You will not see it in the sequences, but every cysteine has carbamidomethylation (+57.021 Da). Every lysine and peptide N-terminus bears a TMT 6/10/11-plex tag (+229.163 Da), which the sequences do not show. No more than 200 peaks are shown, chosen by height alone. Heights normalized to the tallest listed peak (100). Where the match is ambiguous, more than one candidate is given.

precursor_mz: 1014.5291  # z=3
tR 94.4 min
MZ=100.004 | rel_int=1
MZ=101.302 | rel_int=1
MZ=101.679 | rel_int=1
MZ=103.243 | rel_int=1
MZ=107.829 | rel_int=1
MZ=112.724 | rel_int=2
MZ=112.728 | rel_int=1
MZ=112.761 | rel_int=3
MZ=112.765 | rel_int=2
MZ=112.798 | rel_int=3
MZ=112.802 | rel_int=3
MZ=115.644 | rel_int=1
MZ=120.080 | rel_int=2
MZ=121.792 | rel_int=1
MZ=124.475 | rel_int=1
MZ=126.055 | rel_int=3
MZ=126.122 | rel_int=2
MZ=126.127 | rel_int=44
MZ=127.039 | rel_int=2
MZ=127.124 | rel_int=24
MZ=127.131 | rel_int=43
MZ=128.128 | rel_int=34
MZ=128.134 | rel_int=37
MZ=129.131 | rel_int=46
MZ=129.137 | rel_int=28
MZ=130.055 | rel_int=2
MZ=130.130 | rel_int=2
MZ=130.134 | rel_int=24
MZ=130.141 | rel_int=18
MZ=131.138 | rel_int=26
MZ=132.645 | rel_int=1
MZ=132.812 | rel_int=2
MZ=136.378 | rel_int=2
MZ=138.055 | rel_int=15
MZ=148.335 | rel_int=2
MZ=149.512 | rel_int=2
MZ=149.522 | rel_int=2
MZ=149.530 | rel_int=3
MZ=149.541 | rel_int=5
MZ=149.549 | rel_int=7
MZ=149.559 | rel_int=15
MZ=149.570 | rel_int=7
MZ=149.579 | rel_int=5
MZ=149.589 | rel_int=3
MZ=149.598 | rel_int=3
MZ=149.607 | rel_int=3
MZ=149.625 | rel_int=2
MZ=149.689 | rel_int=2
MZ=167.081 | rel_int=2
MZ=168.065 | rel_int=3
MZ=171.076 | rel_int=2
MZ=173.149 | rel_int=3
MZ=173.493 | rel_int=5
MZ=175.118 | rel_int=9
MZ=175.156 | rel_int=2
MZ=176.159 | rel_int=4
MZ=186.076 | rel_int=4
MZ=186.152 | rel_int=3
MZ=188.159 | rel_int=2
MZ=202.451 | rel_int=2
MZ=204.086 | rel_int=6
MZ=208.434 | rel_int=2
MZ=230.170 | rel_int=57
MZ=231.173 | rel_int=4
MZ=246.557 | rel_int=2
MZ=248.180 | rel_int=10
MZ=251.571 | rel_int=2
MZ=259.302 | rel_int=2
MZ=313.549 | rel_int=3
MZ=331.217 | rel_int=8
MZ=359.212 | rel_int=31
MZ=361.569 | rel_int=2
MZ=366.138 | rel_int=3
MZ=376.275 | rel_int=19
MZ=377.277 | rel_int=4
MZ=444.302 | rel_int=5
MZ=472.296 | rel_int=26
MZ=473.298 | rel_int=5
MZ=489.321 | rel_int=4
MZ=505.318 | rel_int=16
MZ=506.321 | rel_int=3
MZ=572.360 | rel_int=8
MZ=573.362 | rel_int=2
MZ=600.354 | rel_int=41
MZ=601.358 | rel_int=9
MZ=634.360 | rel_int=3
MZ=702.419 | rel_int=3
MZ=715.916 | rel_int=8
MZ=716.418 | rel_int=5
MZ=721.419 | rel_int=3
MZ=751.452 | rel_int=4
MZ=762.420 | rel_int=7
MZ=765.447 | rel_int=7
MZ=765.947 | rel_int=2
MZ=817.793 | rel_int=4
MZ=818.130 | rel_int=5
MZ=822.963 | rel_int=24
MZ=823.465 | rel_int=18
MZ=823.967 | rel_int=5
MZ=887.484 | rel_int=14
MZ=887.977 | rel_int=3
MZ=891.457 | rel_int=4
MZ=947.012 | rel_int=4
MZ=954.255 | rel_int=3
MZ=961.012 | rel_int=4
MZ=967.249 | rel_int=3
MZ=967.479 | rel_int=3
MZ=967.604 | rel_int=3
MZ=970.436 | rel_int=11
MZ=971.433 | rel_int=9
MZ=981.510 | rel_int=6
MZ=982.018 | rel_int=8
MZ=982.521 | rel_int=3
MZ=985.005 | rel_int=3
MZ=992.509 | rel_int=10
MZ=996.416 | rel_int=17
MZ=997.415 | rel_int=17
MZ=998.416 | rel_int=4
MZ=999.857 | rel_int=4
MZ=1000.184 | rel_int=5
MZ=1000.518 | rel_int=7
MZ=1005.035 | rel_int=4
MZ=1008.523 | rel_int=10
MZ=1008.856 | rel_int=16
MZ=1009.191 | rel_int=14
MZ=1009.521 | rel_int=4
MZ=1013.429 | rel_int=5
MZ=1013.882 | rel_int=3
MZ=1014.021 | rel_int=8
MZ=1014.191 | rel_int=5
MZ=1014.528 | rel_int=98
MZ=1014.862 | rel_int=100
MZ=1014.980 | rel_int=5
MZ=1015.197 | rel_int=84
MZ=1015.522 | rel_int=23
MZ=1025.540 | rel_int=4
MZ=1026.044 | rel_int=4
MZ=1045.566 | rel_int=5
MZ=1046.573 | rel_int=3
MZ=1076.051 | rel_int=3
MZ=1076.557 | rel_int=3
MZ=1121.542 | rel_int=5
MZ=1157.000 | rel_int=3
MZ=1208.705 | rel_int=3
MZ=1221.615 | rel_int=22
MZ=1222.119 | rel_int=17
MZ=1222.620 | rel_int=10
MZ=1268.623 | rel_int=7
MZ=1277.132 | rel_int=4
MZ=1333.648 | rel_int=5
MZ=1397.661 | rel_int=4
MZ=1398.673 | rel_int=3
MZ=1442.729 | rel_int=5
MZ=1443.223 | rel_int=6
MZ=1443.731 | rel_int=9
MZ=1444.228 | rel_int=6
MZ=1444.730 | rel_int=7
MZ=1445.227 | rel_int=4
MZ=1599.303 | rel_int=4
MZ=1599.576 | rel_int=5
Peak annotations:
y1 +K	376.275
y2 +E	505.318
y3 +E	634.360
y4 +Q	762.420
y5 +E	891.457
y6 +T	992.509
y7 +E	1121.542
y8 +F	1268.623
y9 +E	1397.661
y12^2+ +KVD	985.005
y17^2+	1221.615
b1 +E	359.212
b2 +L	472.296
b3 +Q	600.354
b9^2+	715.916
b10^2+ +V	765.447
b11^2+ +D	822.963
b12^2+ +E	887.484
b13^2+ +F	961.012
b14^2+ +E	1025.540
b19^2+	1333.648
y18-NH3^2+	1277.132
a1	331.217
a2	444.302
a3	572.360
p-H2O^3+	1008.523
p^3+	1014.528
imm. F	120.080
cleaved tag	230.170
reporter ion	126.122
reporter ion	126.127
reporter ion	127.124
reporter ion	127.131
reporter ion	128.128
reporter ion	128.134
reporter ion	129.131
reporter ion	129.137
reporter ion	130.130
reporter ion	130.134
reporter ion	130.141
reporter ion	131.138
cleaved tag isotope	231.173
y1 isotope	377.277
b2 isotope	473.298
y2 isotope	506.321
a3 isotope	573.362
b3 isotope	601.358
b9^2+ isotope	716.418
b10^2+ isotope	765.947
b11^2+ isotope	823.465
b11^2+ 2nd isotope	823.967
p-H2O^3+ isotope	1008.856
p-H2O^3+ 2nd isotope	1009.191
p-H2O^3+ 3rd isotope	1009.521
p^3+ isotope	1014.862
p^3+ 2nd isotope	1015.197
b14^2+ isotope	1026.044
y17^2+ isotope	1222.119
y17^2+ 2nd isotope	1222.620
y9 isotope	1398.673
Putative peptide: ELQPSTSTKVDEFETEQEEK (prob. 0.99)
Modified residues: only the fixed ones; Molecular formula: C123[13C]12H216N27[15N]3O48; Calculated monoisotopic mass: 3040.5697 Da; Precursor mass error: -1.4 ppm; Share of listed intensity explained: 72%; Backbone bonds with an ion: 15 of 19; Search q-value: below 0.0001; Observed mass: 3040.565 Da; Residues whose order the peaks leave open: P4-T8

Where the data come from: Organism of origin: Sus scrofa domesticus. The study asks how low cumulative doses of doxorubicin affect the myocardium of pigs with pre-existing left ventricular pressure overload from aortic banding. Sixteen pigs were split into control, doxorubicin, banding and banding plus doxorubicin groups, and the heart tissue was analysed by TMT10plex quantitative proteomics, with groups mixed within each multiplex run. Digestion enzyme: trypsin. Fragmentation: HCD; instrument: Orbitrap Fusion.